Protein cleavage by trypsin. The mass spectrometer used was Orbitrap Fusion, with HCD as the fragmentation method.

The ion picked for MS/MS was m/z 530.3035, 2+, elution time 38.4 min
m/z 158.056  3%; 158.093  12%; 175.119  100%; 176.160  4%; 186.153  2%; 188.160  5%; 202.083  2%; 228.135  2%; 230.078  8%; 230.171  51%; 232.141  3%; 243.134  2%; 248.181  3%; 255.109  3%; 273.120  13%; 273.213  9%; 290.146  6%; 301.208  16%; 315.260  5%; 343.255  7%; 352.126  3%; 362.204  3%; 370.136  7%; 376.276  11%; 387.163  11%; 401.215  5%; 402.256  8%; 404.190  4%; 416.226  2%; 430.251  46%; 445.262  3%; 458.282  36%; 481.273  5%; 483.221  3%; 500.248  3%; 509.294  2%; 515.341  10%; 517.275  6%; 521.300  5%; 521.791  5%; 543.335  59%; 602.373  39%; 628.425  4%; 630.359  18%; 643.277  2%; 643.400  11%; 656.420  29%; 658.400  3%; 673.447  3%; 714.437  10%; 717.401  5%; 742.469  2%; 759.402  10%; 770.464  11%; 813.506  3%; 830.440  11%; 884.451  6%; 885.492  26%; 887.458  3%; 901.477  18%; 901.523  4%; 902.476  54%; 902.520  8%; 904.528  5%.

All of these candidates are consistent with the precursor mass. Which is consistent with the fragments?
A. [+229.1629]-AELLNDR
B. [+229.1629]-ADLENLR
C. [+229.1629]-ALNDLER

Option A. b and y ions matched: 12 for A, 5 for B and 4 for C.

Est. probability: 99%
Ion assignments: 175.119 [y1], 543.335 [b3], 230.171 [cleaved tag], 430.251 [b2], 656.420 [b4], 885.492 [b6], 630.359 [y5], 301.208 [b1], 273.120 [y2-NH3], 158.093 [y1-NH3], 387.163 [y3-NH3], 770.464 [b5], 515.341 [a3], 759.402 [y6], 273.213 [a1], 402.256 [a2], 230.078 [internal-ND], 517.275 [y4], 290.146 [y2], 521.791 [precursor-NH3 2+], 521.300 [precursor-H2O 2+], 628.425 [a4], 404.190 [y3], 500.248 [y4-NH3], 202.083 [internal-ND-CO], 742.469 [a5], 228.135 [internal-LN], 243.134 [internal-EL]